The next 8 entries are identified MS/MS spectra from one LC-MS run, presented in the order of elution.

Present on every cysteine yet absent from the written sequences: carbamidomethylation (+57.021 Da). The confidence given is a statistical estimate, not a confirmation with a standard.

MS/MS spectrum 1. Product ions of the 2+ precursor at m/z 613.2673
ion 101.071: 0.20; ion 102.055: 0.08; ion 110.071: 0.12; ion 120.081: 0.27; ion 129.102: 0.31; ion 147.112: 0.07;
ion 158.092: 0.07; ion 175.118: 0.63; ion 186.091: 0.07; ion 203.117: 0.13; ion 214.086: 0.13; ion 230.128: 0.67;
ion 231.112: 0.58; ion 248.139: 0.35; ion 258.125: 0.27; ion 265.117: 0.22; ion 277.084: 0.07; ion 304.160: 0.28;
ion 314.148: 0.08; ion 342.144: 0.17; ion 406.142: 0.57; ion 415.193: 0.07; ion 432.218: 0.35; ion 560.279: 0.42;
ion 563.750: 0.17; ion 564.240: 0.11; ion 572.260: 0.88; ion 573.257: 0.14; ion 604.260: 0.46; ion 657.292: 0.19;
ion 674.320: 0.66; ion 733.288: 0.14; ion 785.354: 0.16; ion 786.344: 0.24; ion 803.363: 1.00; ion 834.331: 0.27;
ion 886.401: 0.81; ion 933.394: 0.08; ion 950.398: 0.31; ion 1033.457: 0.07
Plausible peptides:
1. QFM[+15.9949]ENQQER, 0.99
Monoisotopic mass: 1224.5193 Da | Precursor neutral mass: 1224.520 Da | Order taken from the database: Q1-F2
Annotated peaks: y6 803.36 | y7-CH4SO 886.40 | y5 674.32 | y1 175.12 | b3-NH3 406.14 | precursor-H2O++ 604.26 | y4 560.28 | y3 432.22 | a2 248.14 | y7 950.40 | y2 304.16 | immonium F 120.08 | b2-H2O 258.13 | y6-NH3 786.34 | a1 101.07 | y5-NH3 657.29 | y6-H2O 785.35 | immonium E 102.06 | M[+15.9949]E internal 277.08 | y1-NH3 158.09 | y3-NH3 415.19

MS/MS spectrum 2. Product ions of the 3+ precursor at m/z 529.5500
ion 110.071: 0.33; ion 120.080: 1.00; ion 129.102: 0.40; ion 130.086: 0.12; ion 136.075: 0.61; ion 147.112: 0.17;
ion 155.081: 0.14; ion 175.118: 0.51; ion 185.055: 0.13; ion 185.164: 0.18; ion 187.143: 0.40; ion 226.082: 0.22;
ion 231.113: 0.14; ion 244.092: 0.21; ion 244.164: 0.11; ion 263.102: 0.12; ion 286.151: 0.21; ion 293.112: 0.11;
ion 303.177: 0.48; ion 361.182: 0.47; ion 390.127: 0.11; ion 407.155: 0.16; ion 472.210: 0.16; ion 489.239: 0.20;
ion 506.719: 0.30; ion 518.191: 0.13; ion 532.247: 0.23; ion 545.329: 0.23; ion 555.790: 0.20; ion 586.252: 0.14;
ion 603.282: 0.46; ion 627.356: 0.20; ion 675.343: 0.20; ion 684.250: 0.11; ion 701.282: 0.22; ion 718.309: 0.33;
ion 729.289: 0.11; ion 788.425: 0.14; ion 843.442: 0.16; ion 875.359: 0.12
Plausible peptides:
1. QDYEGEFDNQGER, 0.99
Monoisotopic mass: 1585.6281 Da | Precursor neutral mass: 1585.628 Da | Order taken from the database: Q1-D2, E4-F7, G11-E12
Annotated peaks: immonium F 120.08 | immonium Y 136.08 | y1 175.12 | y3 361.18 | y5 603.28 | y6 718.31 | y6-NH3 701.28 | b2-H2O 226.08 | b2 244.09 | y2-H2O 286.15 | y4 489.24 | y4-NH3 472.21 | b3 407.16 | y5-NH3 586.25 | b4-H2O 518.19 | FD internal 263.10 | b3-NH3 390.13 | YE internal 293.11

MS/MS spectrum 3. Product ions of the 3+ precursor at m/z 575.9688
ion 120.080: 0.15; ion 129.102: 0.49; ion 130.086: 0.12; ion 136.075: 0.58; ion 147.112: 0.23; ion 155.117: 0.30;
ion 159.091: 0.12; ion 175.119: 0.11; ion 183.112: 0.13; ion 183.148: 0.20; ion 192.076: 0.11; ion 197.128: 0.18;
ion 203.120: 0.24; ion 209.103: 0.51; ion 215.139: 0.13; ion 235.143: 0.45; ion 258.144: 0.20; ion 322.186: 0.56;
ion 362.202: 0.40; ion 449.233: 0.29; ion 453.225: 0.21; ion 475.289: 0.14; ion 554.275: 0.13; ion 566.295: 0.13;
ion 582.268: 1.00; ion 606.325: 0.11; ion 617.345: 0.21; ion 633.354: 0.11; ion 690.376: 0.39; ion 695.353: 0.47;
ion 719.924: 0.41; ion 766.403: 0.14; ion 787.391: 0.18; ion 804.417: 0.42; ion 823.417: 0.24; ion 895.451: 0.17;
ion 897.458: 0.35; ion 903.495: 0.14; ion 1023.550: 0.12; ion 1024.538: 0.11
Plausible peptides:
1. AHIMEIQVNGGTISQK, 0.99
Monoisotopic mass: 1724.8880 Da | Precursor neutral mass: 1724.885 Da | Order taken from the database: A1-H2, G11-T12, S14-Q15
Annotated peaks: b5 582.27 | b3 322.19 | b2 209.10 | y1-H2O 129.10 | b6 695.35 | y8 804.42 | y3 362.20 | y7 690.38 | b7 823.42 | y1 147.11 | b4 453.23 | y2-NH3 258.14 | y8-NH3 787.39 | TI-H2O internal 197.13 | y4 475.29 | y9 903.50 | a5 554.28 | TI internal 215.14 | y1-NH3 130.09 | y6 633.35

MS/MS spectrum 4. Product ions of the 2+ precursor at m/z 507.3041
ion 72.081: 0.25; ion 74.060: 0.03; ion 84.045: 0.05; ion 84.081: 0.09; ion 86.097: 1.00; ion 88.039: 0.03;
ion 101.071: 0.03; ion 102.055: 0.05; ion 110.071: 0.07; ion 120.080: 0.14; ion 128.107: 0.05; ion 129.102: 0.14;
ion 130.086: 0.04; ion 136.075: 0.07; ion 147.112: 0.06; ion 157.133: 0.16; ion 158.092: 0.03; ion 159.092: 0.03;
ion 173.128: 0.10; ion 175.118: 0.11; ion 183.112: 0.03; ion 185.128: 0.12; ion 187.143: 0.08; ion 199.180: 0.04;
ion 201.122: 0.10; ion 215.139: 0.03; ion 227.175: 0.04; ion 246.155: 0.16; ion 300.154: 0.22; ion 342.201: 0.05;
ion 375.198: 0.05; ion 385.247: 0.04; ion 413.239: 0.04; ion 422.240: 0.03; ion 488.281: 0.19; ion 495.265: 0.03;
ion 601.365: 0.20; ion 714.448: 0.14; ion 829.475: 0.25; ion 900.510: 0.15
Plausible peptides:
1. IADLIIEAR, 0.99
Monoisotopic mass: 1012.5917 Da | Precursor neutral mass: 1012.594 Da | Order taken from the database: none
Annotated peaks: immonium L/I 86.10 | y7 829.48 | b3 300.15 | y5 601.37 | y4 488.28 | y2 246.16 | a2 157.13 | y8 900.51 | y6 714.45 | b2 185.13 | y1 175.12 | immonium E-H2O 84.05 | y3 375.20 | immonium E 102.06 | DLI internal 342.20 | LI internal 227.18 | b4 413.24 | LI-CO internal 199.18 | y1-NH3 158.09 | immonium D 88.04

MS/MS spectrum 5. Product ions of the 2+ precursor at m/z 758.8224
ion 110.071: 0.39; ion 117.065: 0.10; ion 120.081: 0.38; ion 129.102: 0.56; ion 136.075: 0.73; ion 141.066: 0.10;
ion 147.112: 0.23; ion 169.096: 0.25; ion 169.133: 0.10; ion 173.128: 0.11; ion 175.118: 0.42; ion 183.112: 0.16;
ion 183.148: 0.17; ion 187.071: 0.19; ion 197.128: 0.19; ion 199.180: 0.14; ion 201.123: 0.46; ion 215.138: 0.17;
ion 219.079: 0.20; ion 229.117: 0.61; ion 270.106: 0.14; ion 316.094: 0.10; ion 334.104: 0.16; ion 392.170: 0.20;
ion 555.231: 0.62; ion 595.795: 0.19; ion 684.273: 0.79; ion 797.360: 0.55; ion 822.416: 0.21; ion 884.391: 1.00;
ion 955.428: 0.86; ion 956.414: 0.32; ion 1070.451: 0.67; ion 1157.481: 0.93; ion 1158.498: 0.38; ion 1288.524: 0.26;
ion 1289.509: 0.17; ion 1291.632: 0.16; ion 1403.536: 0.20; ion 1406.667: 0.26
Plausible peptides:
1. LDMSDASIEYCGR, 0.99
Monoisotopic mass: 1515.6334 Da | Precursor neutral mass: 1515.630 Da | Order taken from the database: C11-G12
Annotated peaks: y7 884.39 | y10 1157.48 | y8 955.43 | y5 684.27 | immonium Y 136.08 | y9 1070.45 | y4 555.23 | b2 229.12 | y6 797.36 | a2 201.12 | y1 175.12 | y11 1288.52 | y3 392.17 | MS internal 219.08 | y12 1403.54 | DA internal 187.07 | DMS internal 334.10 | DMS-H2O internal 316.09

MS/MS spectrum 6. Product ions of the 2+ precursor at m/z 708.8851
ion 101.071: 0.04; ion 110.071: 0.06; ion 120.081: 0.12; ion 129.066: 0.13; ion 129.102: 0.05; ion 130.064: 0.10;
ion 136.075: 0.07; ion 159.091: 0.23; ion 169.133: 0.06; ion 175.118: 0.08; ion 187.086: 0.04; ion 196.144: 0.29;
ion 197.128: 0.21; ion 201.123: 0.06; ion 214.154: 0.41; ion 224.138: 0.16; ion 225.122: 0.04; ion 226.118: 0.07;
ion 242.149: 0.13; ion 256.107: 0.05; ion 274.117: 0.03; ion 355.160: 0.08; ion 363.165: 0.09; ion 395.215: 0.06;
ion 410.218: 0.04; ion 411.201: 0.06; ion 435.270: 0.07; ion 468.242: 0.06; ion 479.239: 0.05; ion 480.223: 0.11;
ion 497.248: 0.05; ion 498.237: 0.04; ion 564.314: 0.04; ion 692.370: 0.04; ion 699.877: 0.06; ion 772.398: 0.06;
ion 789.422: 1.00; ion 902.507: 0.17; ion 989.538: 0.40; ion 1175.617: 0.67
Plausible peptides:
1. QIWSLPQELFR, 0.99
Monoisotopic mass: 1415.7561 Da | Precursor neutral mass: 1415.756 Da | Order taken from the database: Q1-I2, L9-F10
Annotated peaks: y6 789.42 | y9 1175.62 | a2 214.15 | y8 989.54 | immonium W 159.09 | y7 902.51 | b2-H2O 224.14 | b2 242.15 | immonium F 120.08 | PQE internal 355.16 | y1 175.12 | y3 435.27 | PQ internal 226.12 | y6-NH3 772.40 | SL internal 201.12 | y6++ 395.22 | LPQE internal 468.24 | precursor-H2O++ 699.88 | b3-NH3 411.20 | b4-H2O 497.25 | WS-H2O internal 256.11 | y4 564.31 | b2-NH3 225.12 | a1 101.07 | y5 692.37 | b4-NH3 498.24 | b3-H2O 410.22 | WS internal 274.12

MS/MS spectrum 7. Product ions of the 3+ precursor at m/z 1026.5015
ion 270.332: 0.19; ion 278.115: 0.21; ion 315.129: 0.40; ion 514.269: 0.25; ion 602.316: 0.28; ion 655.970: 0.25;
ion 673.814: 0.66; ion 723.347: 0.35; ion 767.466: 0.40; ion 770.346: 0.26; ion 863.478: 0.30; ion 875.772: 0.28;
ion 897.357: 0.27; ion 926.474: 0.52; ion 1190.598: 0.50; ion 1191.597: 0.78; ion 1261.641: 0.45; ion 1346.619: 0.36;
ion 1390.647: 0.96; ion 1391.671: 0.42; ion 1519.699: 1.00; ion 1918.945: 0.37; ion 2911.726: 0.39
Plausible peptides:
1. NAEIGNKDFELDVLEEAYTSEHWLVR, 0.90
Monoisotopic mass: 3076.4778 Da | Precursor neutral mass: 3076.483 Da | Order taken from the database: N1-E3, I4-D12, L14-E16, S20-R26
Annotated peaks: b12++ 673.81 | y7 926.47 | y9 1190.60 | y10 1261.64 | b3 315.13 | b12 1346.62 | b13++ 723.35 | y8++ 514.27

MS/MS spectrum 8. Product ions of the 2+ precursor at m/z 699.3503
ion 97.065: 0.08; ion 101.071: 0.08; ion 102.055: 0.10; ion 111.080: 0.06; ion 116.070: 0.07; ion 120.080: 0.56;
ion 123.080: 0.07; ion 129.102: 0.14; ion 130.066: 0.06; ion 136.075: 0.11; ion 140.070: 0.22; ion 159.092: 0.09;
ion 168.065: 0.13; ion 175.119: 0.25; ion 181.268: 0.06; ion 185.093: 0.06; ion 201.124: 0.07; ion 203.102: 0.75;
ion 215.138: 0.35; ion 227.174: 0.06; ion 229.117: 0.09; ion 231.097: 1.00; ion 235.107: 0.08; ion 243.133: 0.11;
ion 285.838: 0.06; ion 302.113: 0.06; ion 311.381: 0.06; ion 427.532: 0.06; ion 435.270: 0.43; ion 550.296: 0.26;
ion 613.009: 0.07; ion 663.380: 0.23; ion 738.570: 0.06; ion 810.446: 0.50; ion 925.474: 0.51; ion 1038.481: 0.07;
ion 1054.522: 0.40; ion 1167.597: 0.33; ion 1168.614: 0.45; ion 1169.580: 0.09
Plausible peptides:
1. TELEDFIDLFR, 0.99
Monoisotopic mass: 1396.6874 Da | Precursor neutral mass: 1396.686 Da | Order taken from the database: T1-E2, L9-F10
Annotated peaks: b2 231.10 | a2 203.10 | immonium F 120.08 | y7 925.47 | y6 810.45 | y3 435.27 | y8 1054.52 | EL-CO internal 215.14 | y9 1167.60 | y4 550.30 | y1 175.12 | y5 663.38 | EL internal 243.13 | immonium E 102.06 | ID internal 229.12 | ID-CO internal 201.12

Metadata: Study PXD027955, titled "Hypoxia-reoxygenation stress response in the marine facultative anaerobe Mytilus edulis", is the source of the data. Species: Mytilus edulis. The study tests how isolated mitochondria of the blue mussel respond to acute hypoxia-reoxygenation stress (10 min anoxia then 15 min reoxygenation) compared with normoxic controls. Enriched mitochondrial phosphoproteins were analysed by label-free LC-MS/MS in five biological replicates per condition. Experimental condition: material: digestive gland mitochondria; extract: phosphoprotein enrichment; treatment: normoxic control. The proteins were cleaved with trypsin. Spectra were acquired on Q Exactive.